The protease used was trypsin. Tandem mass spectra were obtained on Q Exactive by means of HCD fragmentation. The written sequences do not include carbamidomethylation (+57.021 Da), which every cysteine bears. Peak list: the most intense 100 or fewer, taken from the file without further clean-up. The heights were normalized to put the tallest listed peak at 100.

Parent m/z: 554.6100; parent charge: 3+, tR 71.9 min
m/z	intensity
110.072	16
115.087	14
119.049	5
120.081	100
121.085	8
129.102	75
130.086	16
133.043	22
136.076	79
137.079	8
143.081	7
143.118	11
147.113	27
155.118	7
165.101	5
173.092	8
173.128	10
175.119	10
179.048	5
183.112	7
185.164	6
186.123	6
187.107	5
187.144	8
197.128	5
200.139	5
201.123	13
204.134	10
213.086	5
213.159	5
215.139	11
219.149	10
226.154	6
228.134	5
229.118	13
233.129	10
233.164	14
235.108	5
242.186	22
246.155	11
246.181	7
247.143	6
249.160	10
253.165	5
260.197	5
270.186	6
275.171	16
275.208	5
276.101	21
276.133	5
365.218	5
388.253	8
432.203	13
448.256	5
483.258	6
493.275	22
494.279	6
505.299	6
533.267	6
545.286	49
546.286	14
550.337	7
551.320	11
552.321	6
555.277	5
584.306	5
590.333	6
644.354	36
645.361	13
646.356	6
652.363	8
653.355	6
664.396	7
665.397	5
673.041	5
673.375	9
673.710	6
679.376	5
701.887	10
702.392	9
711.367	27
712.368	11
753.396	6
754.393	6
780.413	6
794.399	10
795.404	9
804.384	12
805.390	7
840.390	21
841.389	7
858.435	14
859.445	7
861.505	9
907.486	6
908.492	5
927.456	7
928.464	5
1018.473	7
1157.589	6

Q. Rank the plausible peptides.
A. KPQELDFCVLRPC [confident, 99%]

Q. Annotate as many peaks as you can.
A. imm F at 120.081, y4 at 545.286, y5 at 644.354, b6 at 711.367, imm C(cam) at 133.043, y2 at 276.101, y4 M+1 at 546.286, b7 at 858.435, y3 at 432.203, y5 M+1 at 645.361, y6 at 804.384, b6 M+1 at 712.368, b4-18^2+ at 233.129, imm F M+1 at 121.085, y6 M+1 at 805.390, b8 at 1018.473, b7 M+1 at 859.445, b2 at 226.154, b4 at 483.258, y1 at 179.048

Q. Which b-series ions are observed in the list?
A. b2, b4, b6, b7 and b8.

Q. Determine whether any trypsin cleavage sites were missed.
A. Zero.